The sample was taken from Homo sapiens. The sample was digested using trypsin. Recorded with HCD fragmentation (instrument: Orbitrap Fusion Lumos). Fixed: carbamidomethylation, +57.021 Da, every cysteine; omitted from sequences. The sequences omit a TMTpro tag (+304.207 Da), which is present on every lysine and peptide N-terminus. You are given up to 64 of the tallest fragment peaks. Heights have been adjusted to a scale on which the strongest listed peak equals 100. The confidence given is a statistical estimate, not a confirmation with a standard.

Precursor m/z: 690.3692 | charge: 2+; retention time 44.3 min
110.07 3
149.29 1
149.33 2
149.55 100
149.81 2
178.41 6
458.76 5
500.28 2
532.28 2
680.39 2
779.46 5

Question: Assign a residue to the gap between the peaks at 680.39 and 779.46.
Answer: With a residue mass of 99.07, valine (V) matches the gap of 99.07.

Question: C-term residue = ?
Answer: Alanine, symbol A.

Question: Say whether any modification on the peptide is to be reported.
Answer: The answer is yes: oxidation on M6.

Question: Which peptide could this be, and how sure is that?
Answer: VEFVHM[+15.9949]LNA
Confidence in the match: 90%
Alternatives: none found

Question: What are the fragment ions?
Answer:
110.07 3 immonium H
149.29 1 unassigned
149.33 2 unassigned
149.55 100 unassigned
149.81 2 unassigned
178.41 6 unassigned
458.76 5 b5(2+)
500.28 2 unassigned
532.28 2 b6(2+)
680.39 2 b3
779.46 5 b4